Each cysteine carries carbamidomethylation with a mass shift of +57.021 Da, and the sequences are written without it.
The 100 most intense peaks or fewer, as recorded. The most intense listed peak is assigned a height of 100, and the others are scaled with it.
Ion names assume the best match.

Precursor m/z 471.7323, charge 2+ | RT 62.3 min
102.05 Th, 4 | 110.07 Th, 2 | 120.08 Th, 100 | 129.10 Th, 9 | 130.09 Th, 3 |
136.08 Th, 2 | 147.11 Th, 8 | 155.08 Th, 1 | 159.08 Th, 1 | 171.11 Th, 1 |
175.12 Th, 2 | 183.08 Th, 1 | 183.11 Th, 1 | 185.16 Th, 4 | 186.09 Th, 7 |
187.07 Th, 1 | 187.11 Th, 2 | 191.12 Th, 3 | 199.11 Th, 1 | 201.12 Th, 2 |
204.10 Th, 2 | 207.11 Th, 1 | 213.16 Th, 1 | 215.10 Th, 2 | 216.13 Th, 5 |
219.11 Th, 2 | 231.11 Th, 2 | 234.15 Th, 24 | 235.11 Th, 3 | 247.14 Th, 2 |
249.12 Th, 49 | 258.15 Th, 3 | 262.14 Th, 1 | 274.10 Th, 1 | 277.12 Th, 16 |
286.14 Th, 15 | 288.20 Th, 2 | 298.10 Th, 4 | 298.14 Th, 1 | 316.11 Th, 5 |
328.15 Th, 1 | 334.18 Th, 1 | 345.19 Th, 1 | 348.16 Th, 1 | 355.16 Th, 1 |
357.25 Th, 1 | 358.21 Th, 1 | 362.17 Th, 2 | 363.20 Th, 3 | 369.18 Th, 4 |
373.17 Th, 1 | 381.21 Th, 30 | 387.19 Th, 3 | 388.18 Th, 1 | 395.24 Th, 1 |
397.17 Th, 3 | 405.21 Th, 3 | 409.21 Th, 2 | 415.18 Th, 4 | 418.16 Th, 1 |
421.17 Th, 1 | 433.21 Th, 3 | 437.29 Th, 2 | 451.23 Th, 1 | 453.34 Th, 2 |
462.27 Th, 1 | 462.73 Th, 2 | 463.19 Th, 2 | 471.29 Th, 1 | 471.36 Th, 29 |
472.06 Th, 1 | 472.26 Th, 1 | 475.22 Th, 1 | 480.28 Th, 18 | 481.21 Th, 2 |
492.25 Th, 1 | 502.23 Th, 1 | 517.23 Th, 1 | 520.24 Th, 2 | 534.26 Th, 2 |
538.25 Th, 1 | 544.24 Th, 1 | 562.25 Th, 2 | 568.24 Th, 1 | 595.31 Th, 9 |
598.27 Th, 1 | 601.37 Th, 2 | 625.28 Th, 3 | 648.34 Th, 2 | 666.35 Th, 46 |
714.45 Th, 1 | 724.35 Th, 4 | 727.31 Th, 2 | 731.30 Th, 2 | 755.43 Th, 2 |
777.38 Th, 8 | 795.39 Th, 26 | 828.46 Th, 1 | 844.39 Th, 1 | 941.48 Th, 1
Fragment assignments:
- y1 +K, 147.11
- y2 +S, 234.15
- y3 +F, 381.21
- y4 +V, 480.28
- y5 +D, 595.31
- y6 +A, 666.35
- y7 +E, 795.39
- b2 +FE, 277.12
- b3 +A, 348.16
- b4 +D, 463.19
- b5 +V, 562.25
- y1-H2O, 129.10
- y1-NH3, 130.09
- y2-H2O, 216.13
- y3-H2O, 363.20
- y4-H2O, 462.27
- y6-H2O, 648.34
- y7-H2O, 777.38
- b5-H2O, 544.24
- a2, 249.12
- a5, 534.26
- precursor-H2O++, 462.73
- int. AD-CO, 159.08
- int. AD, 187.07
- int. DV-CO, 187.11
- int. FS-CO, 207.11
- int. DV, 215.10
- int. FS, 235.11
- int. VF, 247.14
- int. ADV, 286.14
- int. EAD-H2O, 298.10
- int. EAD, 316.11
- int. VFS, 334.18
- int. DVF, 362.17
- int. EADV, 415.18
- int. ADVF, 433.21
- immonium E, 102.05
- immonium F, 120.08
Matches:
  FEADVFSK, 0.99
Modified residues: none | Molecular formula: C44H63N9O14 | Theoretical neutral mass: 941.4494 Da | Mass error: +0.6 ppm | Intensity explained: 76% | Residues whose order the peaks leave open: none

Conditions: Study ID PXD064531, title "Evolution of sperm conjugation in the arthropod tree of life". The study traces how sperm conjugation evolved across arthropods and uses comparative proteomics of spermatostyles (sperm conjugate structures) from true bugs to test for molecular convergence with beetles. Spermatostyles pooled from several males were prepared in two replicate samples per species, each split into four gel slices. Recorded for this sample: organism: Cuerna striata; material: spermatostyles (pooled from several males); extract: SDS-PAGE gel slice, in-gel tryptic digest; fraction: gel slice 2. For digestion, trypsin was used. Which instrument? Orbitrap Fusion Lumos.